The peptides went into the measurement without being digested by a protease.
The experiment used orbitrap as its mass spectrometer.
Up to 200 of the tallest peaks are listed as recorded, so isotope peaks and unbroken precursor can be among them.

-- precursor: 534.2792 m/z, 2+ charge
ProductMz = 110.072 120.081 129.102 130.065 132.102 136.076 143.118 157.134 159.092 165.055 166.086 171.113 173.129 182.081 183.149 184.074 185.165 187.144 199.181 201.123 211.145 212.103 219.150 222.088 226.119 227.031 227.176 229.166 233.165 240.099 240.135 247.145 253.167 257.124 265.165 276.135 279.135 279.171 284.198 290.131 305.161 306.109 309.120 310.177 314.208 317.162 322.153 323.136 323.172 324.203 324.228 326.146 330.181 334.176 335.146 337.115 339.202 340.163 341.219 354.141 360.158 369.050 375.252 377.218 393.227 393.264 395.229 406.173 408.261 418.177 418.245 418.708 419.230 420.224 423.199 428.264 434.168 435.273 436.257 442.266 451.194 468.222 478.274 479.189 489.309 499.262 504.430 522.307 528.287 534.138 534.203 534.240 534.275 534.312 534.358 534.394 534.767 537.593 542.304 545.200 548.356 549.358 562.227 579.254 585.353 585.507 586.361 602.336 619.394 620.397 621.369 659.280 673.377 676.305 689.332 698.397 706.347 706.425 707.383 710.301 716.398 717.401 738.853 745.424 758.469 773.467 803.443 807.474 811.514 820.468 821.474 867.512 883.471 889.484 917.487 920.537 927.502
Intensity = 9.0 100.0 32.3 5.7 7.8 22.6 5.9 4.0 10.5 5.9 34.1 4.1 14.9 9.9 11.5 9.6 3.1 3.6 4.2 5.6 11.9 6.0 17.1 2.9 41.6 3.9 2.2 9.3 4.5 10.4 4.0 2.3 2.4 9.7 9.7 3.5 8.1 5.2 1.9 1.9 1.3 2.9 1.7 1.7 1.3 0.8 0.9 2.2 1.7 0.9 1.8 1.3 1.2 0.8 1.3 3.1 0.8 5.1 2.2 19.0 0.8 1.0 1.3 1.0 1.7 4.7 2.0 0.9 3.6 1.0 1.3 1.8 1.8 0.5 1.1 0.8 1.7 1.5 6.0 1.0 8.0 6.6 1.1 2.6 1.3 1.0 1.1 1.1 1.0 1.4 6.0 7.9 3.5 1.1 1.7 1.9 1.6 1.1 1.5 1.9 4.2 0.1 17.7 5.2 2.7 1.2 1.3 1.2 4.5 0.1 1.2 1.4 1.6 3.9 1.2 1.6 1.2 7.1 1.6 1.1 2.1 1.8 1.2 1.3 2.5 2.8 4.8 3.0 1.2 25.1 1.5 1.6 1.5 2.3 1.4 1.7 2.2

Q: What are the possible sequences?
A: [-17.0265]-QQNPQPLIF
Estimated confidence: secure

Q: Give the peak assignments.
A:
ion	m/z
Imm-F	120.081
y1	166.086
a2	212.103
b2-H2O	222.088
b2	240.099
y2	279.171
internal-PQP	323.172
internal-PLI	324.228
a3	326.146
b3-NH3	337.115
internal-QPL	339.202
internal-QNP	340.163
b3	354.141
a4	423.199
b4-NH3	434.168
internal-PQPL	436.257
b4	451.194
internal-QNPQ	468.222
y4	489.309
b5-NH3	562.227
b5	579.254
b6-NH3	659.280
b6	676.305